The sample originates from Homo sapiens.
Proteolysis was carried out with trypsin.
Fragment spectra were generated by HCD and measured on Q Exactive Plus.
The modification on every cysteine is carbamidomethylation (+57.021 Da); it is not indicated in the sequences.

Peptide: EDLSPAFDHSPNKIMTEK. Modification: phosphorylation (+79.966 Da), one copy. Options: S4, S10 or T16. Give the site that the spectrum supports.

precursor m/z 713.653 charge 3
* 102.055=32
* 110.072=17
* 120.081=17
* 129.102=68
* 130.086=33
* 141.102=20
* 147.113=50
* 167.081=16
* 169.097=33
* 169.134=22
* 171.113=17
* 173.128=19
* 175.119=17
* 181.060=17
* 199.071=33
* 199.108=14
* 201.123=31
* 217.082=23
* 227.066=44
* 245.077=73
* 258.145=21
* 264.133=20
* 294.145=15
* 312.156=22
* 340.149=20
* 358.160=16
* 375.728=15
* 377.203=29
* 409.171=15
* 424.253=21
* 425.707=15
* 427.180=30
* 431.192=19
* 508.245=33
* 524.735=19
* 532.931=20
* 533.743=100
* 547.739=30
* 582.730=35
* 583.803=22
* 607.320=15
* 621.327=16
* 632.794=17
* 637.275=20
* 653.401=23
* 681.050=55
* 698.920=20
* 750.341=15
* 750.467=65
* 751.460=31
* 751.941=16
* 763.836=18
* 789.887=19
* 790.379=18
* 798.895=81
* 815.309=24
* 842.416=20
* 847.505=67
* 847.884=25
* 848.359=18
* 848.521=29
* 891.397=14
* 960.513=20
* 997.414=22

The site is S10: EDLSPAFDHS[Phospho]PNKIMTEK. Modification at S10 explains y10^2 at 632.794, y12^2 at 763.836 and y14^2 at 847.884; modification at S4 does not. The signal assigned to y3 at 377.203, y4 at 508.245 and y8 at 960.513 is compatible with S10 and not with T16.

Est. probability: 99%
Matched peaks: 102.055: a1; 110.072: immonium H; 120.081: immonium F; 129.102: y1-18; 130.086: y1-17; 147.113: y1; 217.082: a2; 227.066: b2-18; 245.077: b2; 258.145: y2-18; 340.149: b3-18; 358.160: b3; 377.203: y3; 427.180: b4-18; 431.192: internal PAFD; 508.245: y4; 583.803: y10-98^2; 621.327: y5; 632.794: y10^2; 763.836: y12^2; 798.895: y14-98^2; 842.416: y15-98^2; 847.884: y14^2; 891.397: y15^2; 960.513: y8